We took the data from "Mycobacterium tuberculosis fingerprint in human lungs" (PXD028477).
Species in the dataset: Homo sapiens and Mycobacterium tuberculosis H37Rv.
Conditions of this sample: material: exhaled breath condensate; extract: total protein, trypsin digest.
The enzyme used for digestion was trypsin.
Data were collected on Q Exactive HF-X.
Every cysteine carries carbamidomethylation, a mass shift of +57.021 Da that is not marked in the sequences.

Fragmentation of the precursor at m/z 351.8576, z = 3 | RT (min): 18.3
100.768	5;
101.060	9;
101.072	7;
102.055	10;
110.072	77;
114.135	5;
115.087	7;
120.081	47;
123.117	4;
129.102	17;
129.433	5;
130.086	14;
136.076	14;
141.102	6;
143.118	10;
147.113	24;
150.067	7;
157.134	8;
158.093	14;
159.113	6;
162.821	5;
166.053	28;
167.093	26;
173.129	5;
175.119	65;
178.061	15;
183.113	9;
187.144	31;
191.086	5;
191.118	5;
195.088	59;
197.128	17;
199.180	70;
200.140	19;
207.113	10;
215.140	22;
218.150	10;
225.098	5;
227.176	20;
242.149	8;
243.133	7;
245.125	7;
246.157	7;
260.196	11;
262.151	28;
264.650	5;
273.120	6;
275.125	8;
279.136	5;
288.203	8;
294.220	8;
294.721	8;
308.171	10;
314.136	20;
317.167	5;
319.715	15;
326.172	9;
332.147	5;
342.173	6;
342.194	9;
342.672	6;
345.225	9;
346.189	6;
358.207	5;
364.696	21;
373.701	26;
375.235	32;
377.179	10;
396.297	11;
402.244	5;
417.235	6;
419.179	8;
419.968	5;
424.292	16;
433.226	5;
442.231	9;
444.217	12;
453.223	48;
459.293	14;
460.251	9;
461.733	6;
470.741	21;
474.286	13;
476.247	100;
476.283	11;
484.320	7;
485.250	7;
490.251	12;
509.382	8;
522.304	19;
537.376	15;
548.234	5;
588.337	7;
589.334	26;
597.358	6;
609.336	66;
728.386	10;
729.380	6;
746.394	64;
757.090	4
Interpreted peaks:
mz,ion
110.072,Imm-H
609.336,y5
175.119,y1
746.394,y6
120.081,Imm-F
375.235,y3
262.151,y2
373.701,y6++
364.696,y6-H2O++
470.741,y8++
522.304,y4
158.093,y1-NH3
728.386,y6-H2O
143.118,a2
308.171,b3
442.231,y7++
419.179,GHHS internal
245.125,y2-NH3
485.250,HSFL internal
461.733,y8-H2O++
358.207,y3-NH3
332.147,GHH internal
433.226,y7-H2O++
Potential peptides:
1. LGHHSFLSR (confidence 99%)
Modified residues: none
Precursor mass error: -0.6 ppm
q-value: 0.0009
Species: Mycobacterium tuberculosis
Neutral mass: 1052.551 Da
Stretches of unproven order: none